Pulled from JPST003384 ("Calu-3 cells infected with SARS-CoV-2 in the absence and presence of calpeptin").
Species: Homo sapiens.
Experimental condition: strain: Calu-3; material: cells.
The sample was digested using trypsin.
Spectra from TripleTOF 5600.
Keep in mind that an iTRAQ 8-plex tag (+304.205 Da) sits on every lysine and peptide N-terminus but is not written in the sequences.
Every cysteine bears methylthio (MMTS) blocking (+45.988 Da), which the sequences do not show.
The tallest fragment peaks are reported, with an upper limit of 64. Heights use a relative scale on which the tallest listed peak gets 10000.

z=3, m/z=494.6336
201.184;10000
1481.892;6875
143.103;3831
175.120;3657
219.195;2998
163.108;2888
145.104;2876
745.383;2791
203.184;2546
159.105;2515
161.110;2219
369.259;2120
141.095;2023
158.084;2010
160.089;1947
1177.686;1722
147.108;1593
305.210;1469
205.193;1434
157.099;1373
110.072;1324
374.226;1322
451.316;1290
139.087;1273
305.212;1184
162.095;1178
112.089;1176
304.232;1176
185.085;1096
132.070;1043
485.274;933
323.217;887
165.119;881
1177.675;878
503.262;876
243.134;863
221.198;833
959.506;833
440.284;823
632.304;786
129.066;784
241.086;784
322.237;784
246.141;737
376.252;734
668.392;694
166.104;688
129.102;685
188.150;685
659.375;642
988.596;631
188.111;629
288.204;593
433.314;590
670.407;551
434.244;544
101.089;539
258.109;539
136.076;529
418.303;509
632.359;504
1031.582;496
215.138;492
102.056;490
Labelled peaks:
- 175.12: y1
- 503.26: y4
- 632.30: y5
- 745.38: y6
- 369.26: b1²⁺
- 1481.89: parent
- 102.06: E immonium
- 112.09: R-NH3 immonium
- 305.21: intact tag
Proposed peptide: KLEEQAR
Conf.: 0.90
Other contenders: none
Modifications: only the fixed ones
Chemical formula: C50[13C]14H112N18[15N]2O19
Calculated mass: 1480.8823 Da
Error: -2.2 ppm
Explained intensity: 21%